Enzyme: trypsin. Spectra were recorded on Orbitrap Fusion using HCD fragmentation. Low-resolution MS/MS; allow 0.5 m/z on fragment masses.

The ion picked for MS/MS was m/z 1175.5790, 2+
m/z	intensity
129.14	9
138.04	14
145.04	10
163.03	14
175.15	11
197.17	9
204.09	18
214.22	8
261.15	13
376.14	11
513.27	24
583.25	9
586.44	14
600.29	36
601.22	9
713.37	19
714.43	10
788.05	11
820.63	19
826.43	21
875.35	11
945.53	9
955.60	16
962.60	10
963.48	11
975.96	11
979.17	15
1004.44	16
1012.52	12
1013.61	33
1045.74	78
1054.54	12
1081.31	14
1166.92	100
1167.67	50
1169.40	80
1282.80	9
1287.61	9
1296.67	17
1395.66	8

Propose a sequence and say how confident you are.
GRWPGSSLYYEVEILSHDNK (prob. 99%)

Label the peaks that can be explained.
261.15 y2, 376.14 y3, 513.27 y4, 600.29 y5, 713.37 y6, 826.43 y7, 955.60 y8, 1054.54 y9, 975.96 y17 2+, 214.22 b2, 1004.44 b9, 1167.67 b10, 1296.67 b11, 1395.66 b12, 1045.74 b18 2+, 129.14 y1-H2O, 583.25 y5-NH3, 197.17 b2-NH3, 1166.92 precursor-H2O 2+, 601.22 y5 iso1, 714.43 y6 iso1

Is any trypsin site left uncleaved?
Missed cleavage count: 1; located after R2.